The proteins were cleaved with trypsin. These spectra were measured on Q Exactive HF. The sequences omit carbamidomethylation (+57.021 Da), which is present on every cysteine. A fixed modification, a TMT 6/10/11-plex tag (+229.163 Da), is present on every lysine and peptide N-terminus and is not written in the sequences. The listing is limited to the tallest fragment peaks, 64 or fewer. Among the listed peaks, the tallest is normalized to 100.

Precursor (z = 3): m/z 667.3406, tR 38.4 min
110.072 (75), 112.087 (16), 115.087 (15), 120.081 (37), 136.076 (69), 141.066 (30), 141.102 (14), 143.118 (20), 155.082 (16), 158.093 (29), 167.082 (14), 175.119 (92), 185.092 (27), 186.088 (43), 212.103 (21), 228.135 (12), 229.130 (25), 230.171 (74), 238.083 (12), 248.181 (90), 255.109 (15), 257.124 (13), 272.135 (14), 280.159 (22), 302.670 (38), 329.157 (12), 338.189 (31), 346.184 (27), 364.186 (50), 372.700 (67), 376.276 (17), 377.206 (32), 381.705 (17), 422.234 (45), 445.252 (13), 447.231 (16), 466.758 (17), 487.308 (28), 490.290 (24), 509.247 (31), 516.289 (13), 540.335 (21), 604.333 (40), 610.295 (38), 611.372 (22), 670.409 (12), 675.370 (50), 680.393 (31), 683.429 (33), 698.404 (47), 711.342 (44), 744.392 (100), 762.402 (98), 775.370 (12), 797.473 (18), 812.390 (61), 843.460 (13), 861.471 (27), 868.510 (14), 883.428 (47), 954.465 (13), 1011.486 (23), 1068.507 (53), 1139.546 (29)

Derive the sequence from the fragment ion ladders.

Precursor record: m/z 667.3406 | charge 3+ | neutral mass 1999.000 Da.

y series from the C-terminal end, starting value H2O + H+ (19.018):
y1 175.119: +156.101 = R
y3 346.184: +171.065 = maybe G + N; order not shown
y4 509.247: +163.063 = Y
y5 610.295: +101.048 = T
y6 711.342: +101.047 = T
y7 812.390: +101.048 = T
y8 883.428: +71.038 = A
y9 954.465: +71.037 = A
y10 1011.486: +57.021 = G
y11 1068.507: +57.021 = G
y12 1139.546: +71.039 = A
MH+ exceeds the last y ion by 860.46, corresponding to an unresolved gap

b series, read from the N-terminus, beginning at a proton (1.007):
b1 377.206: +376.199 = M(+15.99) with the terminal +229.16
b2 490.290: +113.084 = L/I
b3 604.333: +114.043 = N
b4 675.370: +71.037 = A
b5 762.402: +87.032 = S
b6 861.471: +99.069 = V

What the steps support is M(ox)LNASVAGGAATTTY[gap 171.065]R; they leave the rest open. L = Leu or Ile.

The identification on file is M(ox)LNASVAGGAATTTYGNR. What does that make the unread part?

171.065 = GN (calculated 171.064)
Whole peptide: calculated 1999.000 Da, measured 1999.000.

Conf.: very high
Assignments: 112.09 = imm(R-NH3), 136.08 = imm(Y), 158.09 = y1-NH3, 175.12 = y1, 186.09 = int(NA), 228.14 = int(LN), 230.17 = whole tag, 257.12 = int(AGGA), 272.14 = y2-NH3, 329.16 = y3-NH3, 346.18 = y3, 377.21 = b1, 490.29 = b2, 509.25 = y4, 540.34 = b3-CH4SO, 604.33 = b3, 610.30 = y5, 611.37 = b4-CH4SO, 675.37 = b4, 698.40 = b5-CH4SO, 711.34 = y6, 744.39 = b5-H2O, 762.40 = b5, 797.47 = b6-CH4SO, 812.39 = y7, 843.46 = b6-H2O, 861.47 = b6, 868.51 = b7-CH4SO, 883.43 = y8, 954.47 = y9, 1011.49 = y10, 1068.51 = y11, 1139.55 = y12